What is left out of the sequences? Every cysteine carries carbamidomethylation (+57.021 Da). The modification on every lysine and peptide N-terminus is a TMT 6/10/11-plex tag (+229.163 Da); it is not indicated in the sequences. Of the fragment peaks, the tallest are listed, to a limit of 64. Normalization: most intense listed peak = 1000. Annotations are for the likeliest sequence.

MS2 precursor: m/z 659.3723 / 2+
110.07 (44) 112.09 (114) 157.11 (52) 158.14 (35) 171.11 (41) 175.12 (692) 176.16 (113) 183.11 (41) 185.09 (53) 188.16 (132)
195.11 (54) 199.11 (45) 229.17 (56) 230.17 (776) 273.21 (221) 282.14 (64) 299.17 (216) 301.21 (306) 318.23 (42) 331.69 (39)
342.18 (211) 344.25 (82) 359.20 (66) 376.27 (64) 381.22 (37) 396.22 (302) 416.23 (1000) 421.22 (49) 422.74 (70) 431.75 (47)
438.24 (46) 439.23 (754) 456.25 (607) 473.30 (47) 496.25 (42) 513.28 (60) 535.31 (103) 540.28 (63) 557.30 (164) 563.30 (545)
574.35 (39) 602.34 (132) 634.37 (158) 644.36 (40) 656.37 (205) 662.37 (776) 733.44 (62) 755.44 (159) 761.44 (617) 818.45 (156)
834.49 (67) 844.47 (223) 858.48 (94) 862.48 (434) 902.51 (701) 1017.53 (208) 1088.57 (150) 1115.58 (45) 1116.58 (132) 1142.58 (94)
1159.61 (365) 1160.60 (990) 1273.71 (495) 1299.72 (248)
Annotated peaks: 175.12 (y1), 359.20 (y3), 456.25 (y4), 557.30 (y5), 656.37 (y6), 755.44 (y7), 902.51 (y8), 1017.53 (y9), 301.21 (b1), 416.23 (b2), 563.30 (b3), 662.37 (b4), 761.44 (b5), 862.48 (b6), 157.11 (y1-H2O), 342.18 (y3-NH3), 438.24 (y4-H2O), 439.23 (y4-NH3), 540.28 (y5-NH3), 644.36 (b4-H2O), 844.47 (b6-H2O), 273.21 (a1), 535.31 (a3), 634.37 (a4), 733.44 (a5), 834.49 (a6), 171.11 (int TP-CO), 185.09 (int PS), 195.11 (int PP), 199.11 (int TP), 282.14 (int PPS), 112.09 (imm. R-NH3), 230.17 (intact tag)
Peptide: ADFVVTPPSR
Posterior probability: 0.99
Mods: only the fixed ones | Formula: C57[13C]4H97N14[15N]O17 | Calculated monoisotopic mass: 1316.7291 Da | Precursor error: +0.7 ppm | Matched intensity: 68% | Bonds covered: 8 of 9 | Stretches of unproven order: P8-S9

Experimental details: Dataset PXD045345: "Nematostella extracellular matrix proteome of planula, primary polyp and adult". Sample: Nematostella vectensis. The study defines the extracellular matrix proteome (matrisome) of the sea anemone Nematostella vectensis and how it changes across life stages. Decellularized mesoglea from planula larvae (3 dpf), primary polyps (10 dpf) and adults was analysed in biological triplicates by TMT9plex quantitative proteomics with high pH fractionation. Conditions of this sample: material: decellularized mesoglea (extracellular matrix). Digestion enzyme: trypsin. The instrument used was Q Exactive.